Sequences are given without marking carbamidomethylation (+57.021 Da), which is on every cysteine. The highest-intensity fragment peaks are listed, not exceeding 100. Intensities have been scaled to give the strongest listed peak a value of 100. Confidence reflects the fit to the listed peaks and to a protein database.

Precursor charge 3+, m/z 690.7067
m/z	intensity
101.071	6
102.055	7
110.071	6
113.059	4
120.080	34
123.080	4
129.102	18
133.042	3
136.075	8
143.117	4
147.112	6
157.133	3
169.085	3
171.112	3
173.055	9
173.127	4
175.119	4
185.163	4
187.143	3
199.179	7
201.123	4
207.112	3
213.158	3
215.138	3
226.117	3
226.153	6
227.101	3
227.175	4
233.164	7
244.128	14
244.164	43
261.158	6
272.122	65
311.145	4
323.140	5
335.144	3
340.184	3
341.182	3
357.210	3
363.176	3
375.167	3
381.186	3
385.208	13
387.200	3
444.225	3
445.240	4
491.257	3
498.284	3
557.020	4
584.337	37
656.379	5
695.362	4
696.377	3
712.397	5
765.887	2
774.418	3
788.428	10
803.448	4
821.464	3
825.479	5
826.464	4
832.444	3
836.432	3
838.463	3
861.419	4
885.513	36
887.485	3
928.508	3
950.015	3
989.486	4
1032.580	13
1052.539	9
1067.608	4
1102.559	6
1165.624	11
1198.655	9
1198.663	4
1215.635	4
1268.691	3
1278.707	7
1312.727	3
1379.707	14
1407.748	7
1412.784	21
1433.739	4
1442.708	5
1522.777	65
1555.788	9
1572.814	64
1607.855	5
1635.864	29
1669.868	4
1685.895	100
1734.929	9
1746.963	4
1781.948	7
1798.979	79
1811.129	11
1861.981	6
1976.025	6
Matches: {"DGVILCTLMNKLQPGSVPK": "99%"}
Precursor mass error: -1.5 ppm | Bond coverage: 13 of 18 | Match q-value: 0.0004 | Residues whose order the peaks leave open: D1-G2, N10-K11, P14-V17
Fragment assignments: imm Q at 101.071 | y1-18 at 129.102 | imm C(cam) at 133.042 | y1 at 147.112 | b2 at 173.055 | internal VI-28 at 185.163 | internal TL-28 at 187.143 | internal IL-28 at 199.179 | internal VI at 213.158 | internal TL at 215.138 | internal QP at 226.117 | y2-18 at 226.153 | internal IL at 227.175 | a3 at 244.128 | y2 at 244.164 | b3 at 272.122 | internal PGSV at 341.182 | a4 at 357.210 | internal LCT at 375.167 | b4 at 385.208 | b5 at 498.284 | y6 at 584.337 | y12(2+) at 656.379 | y7-17 at 695.362 | y7 at 712.397 | y8 at 825.479 | y10 at 1067.608 | y11 at 1198.663 | y13 at 1412.784 | y14-17 at 1555.788 | y14 at 1572.814 | y15 at 1685.895 | y16-17 at 1781.948 | y16 at 1798.979

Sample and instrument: Species in the dataset: Homo sapiens and Mus musculus. Conditions of this sample: method: HCD, Orbitrap MS/MS peak list (MaxQuant). Enzyme used for proteolysis: trypsin. Fragment peaks have been charge-reduced to 1+ wherever their charge could be determined.